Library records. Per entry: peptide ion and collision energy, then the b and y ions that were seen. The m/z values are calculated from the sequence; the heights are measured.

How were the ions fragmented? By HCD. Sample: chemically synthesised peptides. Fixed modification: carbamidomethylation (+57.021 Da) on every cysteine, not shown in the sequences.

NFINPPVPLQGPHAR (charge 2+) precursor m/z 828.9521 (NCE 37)
175.119  11 "y1"
262.119  46 "b2"
375.203  26 "b3"
438.246  18 "y8^2+"
480.268  5 "y4"
487.780  4 "y9^2+"
537.289  12 "y5"
584.833  46 "y11^2+"
665.348  9 "y6"
778.432  3 "y7"
875.485  79 "y8"
974.553  5 "y9"
1071.606  52 "y10"
1168.659  100 "y11"
1282.702  33 "y12"
1395.786  5 "y13"

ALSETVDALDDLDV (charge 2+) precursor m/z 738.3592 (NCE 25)
118.086  35 "y1"
185.128  17 "b2"
233.113  100 "y2"
272.160  15 "b3"
502.251  12 "b5"
601.319  19 "b6"
689.335  13 "y6"
716.346  25 "b7"
787.383  34 "b8"
900.467  15 "b9"
1015.494  11 "b10"
1130.521  47 "b11"
1358.632  20 "b13"

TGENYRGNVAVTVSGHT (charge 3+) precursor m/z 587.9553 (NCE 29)
120.066  12 "y1"
159.076  25 "b2"
257.124  25 "y2"
288.119  9 "b3"
301.151  7 "y6^2+"
314.146  14 "y3"
350.685  5 "y7^2+"
401.178  58 "y4"
446.699  30 "b8^2+"
496.233  48 "b9^2+"
500.246  38 "y5"
531.752  29 "b10^2+"
599.320  4 "y12^2+"
601.294  100 "y6"
631.810  5 "b12^2+"
680.852  12 "y13^2+"
700.362  58 "y7"
737.873  23 "y14^2+"
753.371  8 "b15^2+"
771.400  32 "y8"
802.395  13 "y15^2+"
821.900  7 "b16^2+"
830.906  18 "y16^2+"
892.391  35 "b8"
991.459  21 "b9"
1062.496  42 "b10"
1161.565  8 "b11"

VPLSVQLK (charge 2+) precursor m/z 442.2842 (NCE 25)
147.113  1 "y1"
197.128  6 "b2"
260.197  1 "y2"
310.213  1 "b3"
344.224  1 "y6^2+"
388.255  1 "y3"
392.750  100 "y7^2+"
397.245  1 "b4"
487.324  2 "y4"
574.356  14 "y5"
624.372  1 "b6"
687.440  19 "y6"
737.456  1 "b7"
784.493  15 "y7"

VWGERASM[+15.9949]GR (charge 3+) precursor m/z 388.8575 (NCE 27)
175.119  2 "y1"
232.140  1 "y2"
286.155  5 "b2"
343.176  1 "b3"
347.177  3 "y6^2+"
379.176  1 "y3"
411.698  1 "y7^2+"
440.209  100 "y8^2+"
466.208  1 "y4"
467.216  1 "b8^2+"
533.248  90 "y9^2+"
537.245  1 "y5"

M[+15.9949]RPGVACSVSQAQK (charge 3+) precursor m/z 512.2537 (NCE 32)
147.113  26 "y1"
275.171  13 "y2"
304.144  14 "b2"
314.665  32 "b6^2+"
346.208  27 "y3"
394.681  14 "b7^2+"
458.218  29 "b4"
557.286  100 "b5"
561.299  98 "y5"
628.324  96 "b6"
660.367  26 "y6"
747.400  72 "y7"
875.386  13 "b8"
907.430  25 "y8"

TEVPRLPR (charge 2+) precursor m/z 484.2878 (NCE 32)
175.119  13 "y1"
231.098  69 "b2"
272.172  7 "y2"
319.708  20 "y5^2+"
330.166  7 "b3"
369.243  100 "y6^2+"
385.256  5 "y3"
433.764  5 "y7^2+"
541.357  1 "y4"
583.320  5 "b5"
638.410  12 "y5"
696.404  4 "b6"
737.478  2 "y6"
793.457  4 "b7"

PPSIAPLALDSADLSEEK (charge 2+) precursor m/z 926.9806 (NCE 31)
147.113  23 "y1"
195.113  6 "b2"
276.155  30 "y2"
282.145  28 "b3"
395.229  42 "b4"
405.198  15 "y3"
466.266  100 "b5"
492.230  35 "y4"
605.314  42 "y5"
676.403  16 "b7"
694.351  8 "y13^2+"
720.341  12 "y6"
747.440  18 "b8"
860.524  12 "b9"
878.410  28 "y8"
975.551  23 "b10"
993.437  20 "y9"
1106.521  16 "y10"
1177.558  11 "y11"
1248.647  32 "b13"
1387.695  74 "y13"
1458.732  20 "y14"

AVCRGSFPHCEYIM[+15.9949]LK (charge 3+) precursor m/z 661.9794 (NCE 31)
147.113  26 "y1"
171.113  5 "b2"
260.197  14 "y2"
389.687  5 "b7^2+"
407.232  11 "y3"
438.213  14 "b8^2+"
486.730  1 "y7^2+"
487.245  5 "b4"
506.743  43 "b9^2+"
520.316  4 "y4"
555.260  9 "y8^2+"
586.758  21 "b10^2+"
603.786  27 "y9^2+"
631.298  12 "b6"
651.279  53 "b11^2+"
683.380  12 "y5"
732.811  84 "b12^2+"
749.347  2 "y12^2+"
778.366  100 "b7"
789.353  46 "b13^2+"
812.422  17 "y6"
862.871  33 "b14^2+"
875.419  11 "b8"
907.413  7 "y14^2+"
919.413  8 "b15^2+"
972.453  44 "y7"
1012.478  14 "b9"
1109.512  9 "y8"
1206.565  2 "y9"

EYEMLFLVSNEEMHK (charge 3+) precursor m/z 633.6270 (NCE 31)
147.113  16 "y1"
284.172  15 "y2"
293.113  9 "b2"
415.212  7 "y3"
422.156  2 "b3"
437.690  13 "y7^2+"
487.224  20 "y8^2+"
543.766  26 "y9^2+"
544.255  21 "y4"
617.300  47 "y10^2+"
673.297  9 "y5"
673.842  21 "y11^2+"
739.363  17 "y12^2+"
787.340  16 "y6"
803.884  3 "y13^2+"
813.349  3 "b6"
874.372  100 "y7"
973.441  69 "y8"
1086.525  28 "y9"
1233.593  15 "y10"

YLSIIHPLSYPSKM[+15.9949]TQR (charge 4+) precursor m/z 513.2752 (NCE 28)
175.119  5 "y1"
276.134  2 "y4^2+"
277.155  14 "b2"
340.181  1 "y5^2+"
364.187  2 "b3"
404.225  2 "y3"
432.224  11 "y7^2+"
441.896  6 "y11^3+"
487.582  18 "y12^3+"
525.277  10 "y13^3+"
551.261  5 "y4"
557.271  4 "y9^2+"
562.971  4 "y14^3+"
591.982  100 "y15^3+"
613.814  3 "y10^2+"
629.677  23 "y16^3+"
662.340  61 "y11^2+"
679.356  2 "y5"
730.869  20 "y12^2+"
766.388  4 "y6"
787.411  11 "y13^2+"
843.953  2 "y14^2+"
863.440  8 "y7"
887.469  3 "y15^2+"
1026.504  1 "y8"
1113.536  1 "y9"
1323.673  1 "y11"

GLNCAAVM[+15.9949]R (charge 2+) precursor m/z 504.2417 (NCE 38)
171.113  52 "b2"
175.119  60 "y1"
285.156  23 "b3"
322.154  32 "y2"
362.167  10 "y6^2+"
421.223  38 "y3"
492.260  100 "y4"
563.297  90 "y5"
723.328  35 "y6"
837.371  31 "y7"